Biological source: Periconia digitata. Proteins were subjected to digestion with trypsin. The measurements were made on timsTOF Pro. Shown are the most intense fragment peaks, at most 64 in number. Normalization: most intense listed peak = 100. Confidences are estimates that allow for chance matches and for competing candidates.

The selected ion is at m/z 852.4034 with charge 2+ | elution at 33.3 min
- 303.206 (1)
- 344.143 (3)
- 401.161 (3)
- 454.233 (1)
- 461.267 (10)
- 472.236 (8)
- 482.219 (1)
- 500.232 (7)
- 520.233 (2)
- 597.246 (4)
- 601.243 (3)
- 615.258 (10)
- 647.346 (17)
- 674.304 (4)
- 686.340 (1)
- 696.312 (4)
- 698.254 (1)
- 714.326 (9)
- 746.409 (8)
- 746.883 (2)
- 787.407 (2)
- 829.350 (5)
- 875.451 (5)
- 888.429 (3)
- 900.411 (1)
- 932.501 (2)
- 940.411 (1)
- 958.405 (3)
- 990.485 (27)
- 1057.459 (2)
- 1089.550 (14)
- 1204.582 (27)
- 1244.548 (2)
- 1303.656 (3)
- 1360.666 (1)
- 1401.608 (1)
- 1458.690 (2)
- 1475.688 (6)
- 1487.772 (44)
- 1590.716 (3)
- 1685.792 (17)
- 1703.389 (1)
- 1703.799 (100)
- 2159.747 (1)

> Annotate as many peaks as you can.
303.206: y3 +GVK, 461.267: y5 +GT, 647.346: y6 +W, 746.409: y7 +V, 875.451: y8 +E, 990.485: y9 +D, 1089.550: y10 +V, 1204.582: y11 +D, 1303.656: y12 +V, 1360.666: y13 +G, 1475.688: y14 +D, 1590.716: y15 +D, 344.143: b3 +LDD, 401.161: b4 +G, 500.232: b5 +V, 615.258: b6 +D, 714.326: b7 +V, 829.350: b8 +D, 958.405: b9 +E, 1057.459: b10 +V, 1401.608: b13 +WGT, 482.219: b5-H2O, 597.246: b6-H2O, 696.312: b7-H2O, 472.236: a5, 1703.799: p

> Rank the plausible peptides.
LDDGVDVDEVWGTGVK [0.99]

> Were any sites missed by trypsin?
Missed cleavages: none.

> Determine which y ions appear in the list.
y3, y5, y6, y7, y8, y9, y10, y11, y12, y13, y14 and y15.